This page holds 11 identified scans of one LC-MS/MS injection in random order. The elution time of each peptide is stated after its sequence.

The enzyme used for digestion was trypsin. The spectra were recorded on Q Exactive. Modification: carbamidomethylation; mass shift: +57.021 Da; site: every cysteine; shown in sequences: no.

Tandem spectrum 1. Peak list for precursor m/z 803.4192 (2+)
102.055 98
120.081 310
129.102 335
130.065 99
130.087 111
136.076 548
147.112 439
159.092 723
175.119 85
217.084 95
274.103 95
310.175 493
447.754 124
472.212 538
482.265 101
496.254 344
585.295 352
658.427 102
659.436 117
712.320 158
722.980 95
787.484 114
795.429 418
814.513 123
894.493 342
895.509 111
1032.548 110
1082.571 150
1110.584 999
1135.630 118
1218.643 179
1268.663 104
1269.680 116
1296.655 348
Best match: RAEDIPLVSEWYK (99%)
Peak assignments: {"102.055": "imm E", "129.102": "y1-H2O+", "130.087": "y1-NH3+", "136.076": "imm Y", "147.112": "y1+", "159.092": "imm W", "310.175": "y2+", "447.754": "b8++", "472.212": "b4+", "482.265": "b9-H2O++", "496.254": "y3+", "585.295": "b5+", "712.320": "y5+", "795.429": "b7+", "894.493": "b8+", "1110.584": "b10+", "1268.663": "a11+", "1296.655": "b11+"}
Retention time: 139.1 min

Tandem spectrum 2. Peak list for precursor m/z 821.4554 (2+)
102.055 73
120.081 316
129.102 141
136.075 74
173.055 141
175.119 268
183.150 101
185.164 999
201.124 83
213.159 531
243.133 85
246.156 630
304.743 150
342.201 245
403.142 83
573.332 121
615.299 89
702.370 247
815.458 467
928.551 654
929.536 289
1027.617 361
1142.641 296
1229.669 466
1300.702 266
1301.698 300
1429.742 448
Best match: VIEASDVILEVLDAR (99%)
Peak assignments: {"102.055": "imm E", "175.119": "y1+", "185.164": "a2+", "213.159": "b2+", "243.133": "internal IE", "246.156": "y2+", "342.201": "b3+", "403.142": "internal EASD", "573.332": "y5+", "615.299": "b6+", "702.370": "y6+", "815.458": "y7+", "928.551": "y8+", "1027.617": "y9+", "1142.641": "y10+", "1229.669": "y11+", "1300.702": "y12+", "1301.698": "y12+ isotope", "1429.742": "y13+"}
Retention time: 210.8 min

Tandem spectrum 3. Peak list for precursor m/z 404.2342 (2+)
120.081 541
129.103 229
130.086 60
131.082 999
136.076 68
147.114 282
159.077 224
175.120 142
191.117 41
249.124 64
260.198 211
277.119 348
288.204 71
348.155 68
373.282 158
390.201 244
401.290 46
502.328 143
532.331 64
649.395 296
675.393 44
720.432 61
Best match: SAFELLK (99%)
Peak assignments: {"120.081": "imm F", "129.103": "y1-H2O+", "130.086": "y1-NH3+", "131.082": "a2+", "147.114": "y1+", "159.077": "b2+", "249.124": "internal FE-CO", "260.198": "y2+", "277.119": "internal FE", "348.155": "internal AFE", "373.282": "y3+", "390.201": "internal FEL", "502.328": "y4+", "649.395": "y5+", "720.432": "y6+"}
Retention time: 94.0 min

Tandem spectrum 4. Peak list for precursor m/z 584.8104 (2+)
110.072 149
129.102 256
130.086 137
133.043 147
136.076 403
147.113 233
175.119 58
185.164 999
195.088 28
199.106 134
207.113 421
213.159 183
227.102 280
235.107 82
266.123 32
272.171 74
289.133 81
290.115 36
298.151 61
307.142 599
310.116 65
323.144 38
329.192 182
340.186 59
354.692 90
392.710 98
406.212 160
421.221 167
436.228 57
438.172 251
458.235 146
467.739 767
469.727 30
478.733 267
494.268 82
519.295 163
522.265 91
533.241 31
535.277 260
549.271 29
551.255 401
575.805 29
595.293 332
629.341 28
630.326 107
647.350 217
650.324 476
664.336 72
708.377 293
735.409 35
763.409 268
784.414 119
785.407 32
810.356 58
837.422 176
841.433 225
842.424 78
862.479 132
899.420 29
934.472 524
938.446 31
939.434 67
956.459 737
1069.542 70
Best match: VIDGHQLVCK (99%)
Peak assignments: {"110.072": "imm H", "129.102": "y1-H2O+", "130.086": "y1-NH3+", "133.043": "imm C(cam)", "147.113": "y1+", "185.164": "a2+", "195.088": "internal GH", "213.159": "b2+", "266.123": "internal HQ", "289.133": "y2-H2O+", "290.115": "y2-NH3+", "307.142": "y2+", "310.116": "internal DGH", "323.144": "internal GHQ", "392.710": "y6++", "406.212": "y3+", "421.221": "y7++", "436.228": "internal GHQL", "438.172": "internal DGHQ", "469.727": "y8-H2O++", "478.733": "y8++", "494.268": "a5+", "519.295": "y4+", "522.265": "b5+", "535.277": "y9++", "575.805": "prec-H2O++", "630.326": "y5-NH3+", "647.350": "y5+", "650.324": "b6+", "735.409": "a7+", "763.409": "b7+", "784.414": "y6+", "841.433": "y7+", "862.479": "b8+", "938.446": "y8-H2O+", "939.434": "y8-NH3+", "956.459": "y8+", "1069.542": "y9+"}
Retention time: 45.0 min

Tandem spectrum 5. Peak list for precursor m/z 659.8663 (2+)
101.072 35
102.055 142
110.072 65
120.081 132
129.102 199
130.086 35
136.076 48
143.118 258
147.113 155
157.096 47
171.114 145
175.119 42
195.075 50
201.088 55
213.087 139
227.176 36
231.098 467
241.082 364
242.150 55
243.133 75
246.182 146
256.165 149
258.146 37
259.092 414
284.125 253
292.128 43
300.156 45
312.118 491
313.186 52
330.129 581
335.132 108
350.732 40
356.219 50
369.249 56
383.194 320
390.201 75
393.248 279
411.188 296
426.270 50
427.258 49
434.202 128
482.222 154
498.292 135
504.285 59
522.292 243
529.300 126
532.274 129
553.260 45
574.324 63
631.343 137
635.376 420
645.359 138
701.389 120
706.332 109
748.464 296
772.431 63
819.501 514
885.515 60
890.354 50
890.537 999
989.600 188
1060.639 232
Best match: EEAVAAIIEFVK (99%)
Peak assignments: {"102.055": "a1+", "120.081": "imm F", "129.102": "y1-H2O+", "130.086": "y1-NH3+", "143.118": "internal AV-CO", "147.113": "y1+", "171.114": "internal AV", "201.088": "internal EA", "227.176": "internal II", "231.098": "a2+", "241.082": "b2-H2O+", "242.150": "internal AVA", "243.133": "internal IE", "246.182": "y2+", "256.165": "internal AAI", "259.092": "b2+", "300.156": "internal EAV", "312.118": "b3-H2O+", "313.186": "internal AVAA", "330.129": "b3+", "356.219": "internal IIE", "369.249": "internal AAII", "390.201": "internal IEF", "393.248": "y3+", "411.188": "b4-H2O+", "427.258": "internal AIIE", "482.222": "b5-H2O+", "504.285": "y4-H2O+", "522.292": "y4+", "553.260": "b6-H2O+", "635.376": "y5+", "748.464": "y6+", "819.501": "y7+", "890.537": "y8+", "989.600": "y9+", "1060.639": "y10+"}
Retention time: 173.5 min

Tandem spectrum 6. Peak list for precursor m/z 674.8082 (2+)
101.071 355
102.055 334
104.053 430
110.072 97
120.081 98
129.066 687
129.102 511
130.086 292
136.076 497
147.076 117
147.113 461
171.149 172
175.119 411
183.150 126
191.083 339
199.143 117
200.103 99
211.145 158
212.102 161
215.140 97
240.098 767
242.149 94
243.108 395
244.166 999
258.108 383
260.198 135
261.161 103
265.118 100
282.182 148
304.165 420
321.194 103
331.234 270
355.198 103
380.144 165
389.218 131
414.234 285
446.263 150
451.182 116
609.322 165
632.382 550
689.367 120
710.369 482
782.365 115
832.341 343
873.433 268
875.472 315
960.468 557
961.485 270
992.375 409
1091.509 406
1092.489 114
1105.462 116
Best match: EQMSYTYDALK (99%)
Peak assignments: {"101.071": "imm Q", "102.055": "a1+", "104.053": "imm M", "129.102": "y1-H2O+", "130.086": "y1-NH3+", "136.076": "imm Y", "147.113": "y1+", "240.098": "b2-H2O+", "258.108": "b2+", "260.198": "y2+", "331.234": "y3+", "380.144": "internal TYD", "446.263": "y4+", "451.182": "internal TYDA", "609.322": "y5+", "710.369": "y6+", "873.433": "y7+", "960.468": "y8+", "1091.509": "y9+"}
Retention time: 85.7 min

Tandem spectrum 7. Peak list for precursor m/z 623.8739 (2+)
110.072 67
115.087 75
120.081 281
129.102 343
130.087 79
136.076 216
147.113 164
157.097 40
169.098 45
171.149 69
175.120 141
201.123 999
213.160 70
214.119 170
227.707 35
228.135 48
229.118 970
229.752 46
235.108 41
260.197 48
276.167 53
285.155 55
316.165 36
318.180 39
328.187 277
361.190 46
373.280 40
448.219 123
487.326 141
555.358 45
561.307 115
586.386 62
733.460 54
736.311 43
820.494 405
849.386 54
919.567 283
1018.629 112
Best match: DLVVSFVNILK (99%)
Peak assignments: {"120.081": "imm F", "129.102": "y1-H2O+", "130.087": "y1-NH3+", "147.113": "y1+", "201.123": "a2+", "213.160": "internal LV", "214.119": "internal VN", "228.135": "internal NI", "229.118": "b2+", "235.108": "internal SF", "260.197": "y2+", "328.187": "b3+", "361.190": "internal FVN", "373.280": "y3+", "448.219": "internal SFVN", "487.326": "y4+", "733.460": "y6+", "820.494": "y7+", "919.567": "y8+", "1018.629": "y9+"}
Retention time: 194.0 min

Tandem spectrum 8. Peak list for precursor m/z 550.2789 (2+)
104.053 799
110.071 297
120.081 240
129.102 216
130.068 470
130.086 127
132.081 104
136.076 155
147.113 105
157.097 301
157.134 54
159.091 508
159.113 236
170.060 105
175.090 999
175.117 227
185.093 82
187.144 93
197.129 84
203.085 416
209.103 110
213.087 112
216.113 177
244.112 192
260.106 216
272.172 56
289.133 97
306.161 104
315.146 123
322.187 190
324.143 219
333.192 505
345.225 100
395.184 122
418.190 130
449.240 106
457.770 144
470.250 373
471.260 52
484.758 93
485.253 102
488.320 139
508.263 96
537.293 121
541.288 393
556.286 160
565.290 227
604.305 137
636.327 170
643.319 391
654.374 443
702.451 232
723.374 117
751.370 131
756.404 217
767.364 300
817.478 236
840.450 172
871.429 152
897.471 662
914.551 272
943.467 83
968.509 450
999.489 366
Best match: MAGWLAHWK (99%)
Peak assignments: {"104.053": "imm M", "110.071": "imm H", "129.102": "y1-H2O+", "130.086": "y1-NH3+", "147.113": "y1+", "159.091": "imm W", "175.090": "a2+", "203.085": "b2+", "209.103": "internal AH", "260.106": "b3+", "315.146": "internal AGW", "322.187": "internal LAH", "324.143": "internal HW", "333.192": "y2+", "395.184": "internal AHW", "449.240": "y7++", "470.250": "y3+", "484.758": "y8++", "508.263": "internal WLAH", "541.288": "y4+", "654.374": "y5+", "767.364": "b7+", "840.450": "y6+", "897.471": "y7+", "968.509": "y8+"}
Retention time: 108.4 min

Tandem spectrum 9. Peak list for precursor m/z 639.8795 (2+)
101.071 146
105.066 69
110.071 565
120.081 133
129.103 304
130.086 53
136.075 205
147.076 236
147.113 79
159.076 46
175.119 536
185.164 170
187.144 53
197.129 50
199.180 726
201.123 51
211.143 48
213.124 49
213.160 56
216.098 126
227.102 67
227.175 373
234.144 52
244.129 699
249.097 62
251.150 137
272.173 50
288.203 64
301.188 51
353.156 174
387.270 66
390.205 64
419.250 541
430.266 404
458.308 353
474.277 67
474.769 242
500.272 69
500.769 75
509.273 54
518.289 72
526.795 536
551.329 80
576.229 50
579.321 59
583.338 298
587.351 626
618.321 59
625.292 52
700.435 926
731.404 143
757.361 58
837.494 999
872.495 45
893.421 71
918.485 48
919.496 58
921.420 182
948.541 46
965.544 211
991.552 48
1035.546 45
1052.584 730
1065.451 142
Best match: LLSQHLEAVIR (99%)
Peak assignments: {"101.071": "imm Q", "110.071": "imm H", "175.119": "y1+", "185.164": "internal VI-CO", "199.180": "a2+", "201.123": "internal LS", "213.160": "internal VI", "216.098": "internal SQ", "227.175": "b2+", "251.150": "internal HL", "288.203": "y2+", "353.156": "internal SQH", "387.270": "y3+", "419.250": "y7++", "458.308": "y4+", "474.277": "y8-H2O++", "474.769": "y8-NH3++", "526.795": "y9++", "551.329": "a5+", "579.321": "b5+", "583.338": "y10++", "587.351": "y5+", "700.435": "y6+", "837.494": "y7+", "965.544": "y8+", "991.552": "b9+", "1052.584": "y9+"}
Retention time: 91.4 min

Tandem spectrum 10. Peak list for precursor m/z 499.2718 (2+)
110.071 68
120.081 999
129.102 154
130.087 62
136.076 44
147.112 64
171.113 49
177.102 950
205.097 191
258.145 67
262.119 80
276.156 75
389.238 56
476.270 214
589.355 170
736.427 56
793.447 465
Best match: GFGFLSLEK (99%)
Peak assignments: {"120.081": "imm F", "129.102": "y1-H2O+", "130.087": "y1-NH3+", "147.112": "y1+", "177.102": "a2+", "205.097": "b2+", "258.145": "y2-H2O+", "262.119": "b3+", "276.156": "y2+", "389.238": "y3+", "476.270": "y4+", "589.355": "y5+", "736.427": "y6+", "793.447": "y7+"}
Retention time: 138.3 min

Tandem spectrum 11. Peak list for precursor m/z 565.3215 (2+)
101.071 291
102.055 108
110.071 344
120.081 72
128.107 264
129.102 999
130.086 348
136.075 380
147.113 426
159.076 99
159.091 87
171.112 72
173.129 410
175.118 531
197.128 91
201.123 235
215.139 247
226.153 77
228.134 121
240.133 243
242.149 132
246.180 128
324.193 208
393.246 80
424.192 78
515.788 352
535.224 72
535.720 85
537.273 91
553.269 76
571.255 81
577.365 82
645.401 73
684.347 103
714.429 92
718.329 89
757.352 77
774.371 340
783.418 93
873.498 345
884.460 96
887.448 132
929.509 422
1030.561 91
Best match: VTGSAHALFVK (99%)
Peak assignments: {"110.071": "imm H", "120.081": "imm F", "129.102": "y1-H2O+", "130.086": "y1-NH3+", "147.113": "y1+", "173.129": "a2+", "201.123": "b2+", "240.133": "b3-H2O+", "246.180": "y2+", "393.246": "y3+", "515.788": "y10++", "553.269": "b6+", "577.365": "y5+", "714.429": "y6+", "884.460": "b9+", "929.509": "y9+", "1030.561": "y10+"}
Retention time: 51.4 min